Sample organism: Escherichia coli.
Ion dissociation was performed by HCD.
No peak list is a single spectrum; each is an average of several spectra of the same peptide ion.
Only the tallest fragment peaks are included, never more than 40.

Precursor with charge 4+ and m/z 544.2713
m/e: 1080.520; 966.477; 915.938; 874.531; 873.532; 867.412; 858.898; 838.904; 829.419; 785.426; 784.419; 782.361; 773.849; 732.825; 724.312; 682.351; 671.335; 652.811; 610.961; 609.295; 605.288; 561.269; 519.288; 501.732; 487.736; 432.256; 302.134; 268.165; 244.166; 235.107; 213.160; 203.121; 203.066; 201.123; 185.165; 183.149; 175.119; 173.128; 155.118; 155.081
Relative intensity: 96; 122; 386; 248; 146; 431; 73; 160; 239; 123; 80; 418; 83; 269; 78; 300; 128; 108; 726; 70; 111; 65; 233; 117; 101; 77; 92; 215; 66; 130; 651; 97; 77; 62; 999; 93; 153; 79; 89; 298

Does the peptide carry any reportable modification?
Yes, it carries carbamidomethylation on C8.

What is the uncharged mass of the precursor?
2173.056 Da [(m/z − 1.00728) × 4].

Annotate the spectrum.
| m/z | ion |
|---|---|
| 175.119 | y1 |
| 432.256 | y4 |
| 519.288 | y5 |
| 682.351 | y6 |
| 829.419 | y7 |
| 966.477 | y8 |
| 1080.520 | y9 |
| 609.295 | y10 2+ |
| 652.811 | y11 2+ |
| 732.825 | y12 2+ |
| 782.361 | y13 2+ |
| 838.904 | y14 2+ |
| 867.412 | y15 2+ |
| 915.938 | y16 2+ |
| 610.961 | y16 3+ |
| 213.160 | b2 |
| 724.312 | y12-NH3 2+ |
| 773.849 | y13-NH3 2+ |
| 858.898 | y15-NH3 2+ |
| 185.165 | a2 |
| 155.081 | int(PG) |
| 173.128 | int(LS-CO) |
| 201.123 | int(LS) |
| 268.165 | int(PGI) |

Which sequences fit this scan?
#1 IVMPGIVC[Carbamidomethyl]SHNHFYSGLSR: 0.99

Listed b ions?
b2.

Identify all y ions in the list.
y1, y4, y5, y6, y7, y8, y9, y10, y11, y12, y13, y14, y15 and y16.

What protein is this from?
Putative aminohydrolase SsnA (ssnA, Q46812), residues 53 to 71.

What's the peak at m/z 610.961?
The ion at m/z 610.961 is y16 3+, corresponding to the last 16 residues (PGIVCSHNHFYSGLSR), charge 3+.